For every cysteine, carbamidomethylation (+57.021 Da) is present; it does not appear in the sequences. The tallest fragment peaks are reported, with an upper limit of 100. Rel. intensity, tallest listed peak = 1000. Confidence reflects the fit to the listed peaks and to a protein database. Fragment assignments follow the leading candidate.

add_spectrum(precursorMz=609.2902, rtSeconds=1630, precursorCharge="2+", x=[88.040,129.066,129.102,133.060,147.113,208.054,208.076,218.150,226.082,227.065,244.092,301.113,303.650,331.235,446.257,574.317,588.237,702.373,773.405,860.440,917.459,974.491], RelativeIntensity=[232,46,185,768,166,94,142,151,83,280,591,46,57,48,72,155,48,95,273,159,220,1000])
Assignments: 147.113 y1 | 218.150 y2 | 331.235 y3 | 446.257 y4 | 574.317 y5 | 702.373 y6 | 773.405 y7 | 860.440 y8 | 917.459 y9 | 974.491 y10 | 244.092 b2 | 301.113 b3 | 129.102 y1-H2O | 226.082 b2-H2O | 227.065 b2-NH3 | 88.040 a1
Proposed peptide: DQGGSAQQDLAK (confident, 99%)
Mods: none
Formula: C48H80N16O21
Calculated mass: 1216.5684 Da
Intensity explained: 76%
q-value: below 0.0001
Protein: MarR family transcriptional regulator (RAM_30075, A0A9R0UB94)
Residues: 51-62
Protein's organism: Amycolatopsis mediterranei
Neutral mass: 1216.566 Da
Order not fixed by the main ion series: D1-Q2

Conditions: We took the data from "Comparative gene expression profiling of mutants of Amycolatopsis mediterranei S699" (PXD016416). The analysed material came from Amycolatopsis mediterranei S699. The sample: material: cells. Protein cleavage by trypsin. The instrument was Q Exactive.